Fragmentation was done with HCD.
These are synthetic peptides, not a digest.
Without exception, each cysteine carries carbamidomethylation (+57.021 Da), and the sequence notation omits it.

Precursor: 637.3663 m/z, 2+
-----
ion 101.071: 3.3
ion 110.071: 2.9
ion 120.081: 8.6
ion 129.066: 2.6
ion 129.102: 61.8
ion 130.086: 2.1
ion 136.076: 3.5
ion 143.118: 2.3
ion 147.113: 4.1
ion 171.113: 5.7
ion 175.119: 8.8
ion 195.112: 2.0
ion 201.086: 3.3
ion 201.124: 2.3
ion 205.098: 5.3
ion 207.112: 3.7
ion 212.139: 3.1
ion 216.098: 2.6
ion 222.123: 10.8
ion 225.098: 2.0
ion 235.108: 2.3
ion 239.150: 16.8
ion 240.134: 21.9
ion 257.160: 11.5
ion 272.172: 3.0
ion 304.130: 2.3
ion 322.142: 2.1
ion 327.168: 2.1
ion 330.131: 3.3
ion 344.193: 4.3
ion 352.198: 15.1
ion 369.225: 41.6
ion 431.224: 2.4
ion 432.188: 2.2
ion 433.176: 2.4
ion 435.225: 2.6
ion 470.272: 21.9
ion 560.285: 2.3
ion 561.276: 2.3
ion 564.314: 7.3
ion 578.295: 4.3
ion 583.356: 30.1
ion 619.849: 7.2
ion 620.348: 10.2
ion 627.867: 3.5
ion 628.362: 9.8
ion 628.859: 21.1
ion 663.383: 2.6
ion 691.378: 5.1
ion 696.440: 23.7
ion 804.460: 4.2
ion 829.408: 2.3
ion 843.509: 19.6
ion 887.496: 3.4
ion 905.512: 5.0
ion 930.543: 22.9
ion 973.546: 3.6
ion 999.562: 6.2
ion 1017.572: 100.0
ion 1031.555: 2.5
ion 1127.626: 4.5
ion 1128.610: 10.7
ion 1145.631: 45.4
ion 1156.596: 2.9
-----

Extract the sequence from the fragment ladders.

Precursor record: m/z 637.3663 | charge 2+ | neutral mass 1272.718 Da.

Here is the y series, read from the C-terminus and starting from water plus a proton (19.018):
y1 175.119: +156.101 = R
y2 272.172: +97.053 = P
y3 369.225: +97.053 = P
y4 470.272: +101.047 = T
y5 583.356: +113.084 = L/I
y6 696.440: +113.084 = L/I
y7 843.509: +147.069 = F
y8 930.543: +87.034 = S
y9 1017.572: +87.029 = S
y10 1145.631: +128.059 = Q
What remains between the final y ion and the whole peptide (MH+)? 128.09 = K

b ladder from the N-terminus, baseline proton = 1.007:
b2 257.160: +256.153 = a gap, perhaps K + Q
b3 344.193: +87.033 = S
b4 431.224: +87.031 = S
b5 578.295: +147.071 = F
b6 691.378: +113.083 = L/I
b7 804.460: +113.082 = L/I
b8 905.512: +101.052 = T
Between the last b ion and the whole peptide (MH+ - H2O): 350.20 = a gap, left open

For the matched peptide, KQSSFILTPPR, the calculated mass is 1272.719 Da. Telling L from I takes more than these masses.

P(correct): 99%
What each peak is: y1 (175.119), y2 (272.172), y3 (369.225), y4 (470.272), y5 (583.356), y6 (696.440), y7 (843.509), y8 (930.543), y9 (1017.572), y10 (1145.631), b2 (257.160), b3 (344.193), b4 (431.224), b5 (578.295), b6 (691.378), b7 (804.460), b8 (905.512), y3-NH3 (352.198), y9-H2O (999.562), y10-H2O (1127.626), y10-NH3 (1128.610), y10-H2O 2+ (564.314), b2-H2O (239.150), b2-NH3 (240.134), b3-NH3 (327.168), b5-H2O (560.285), b8-H2O (887.496), a6 (663.383), precursor-H2O 2+ (628.362), precursor-NH3 2+ (628.859), internal PP (195.112), internal SF-CO (207.112), internal QS (216.098), internal SF (235.108), internal SSF-H2O (304.130), internal SSF (322.142), internal SSFI (435.225), imm(Q) (101.071), imm(F) (120.081)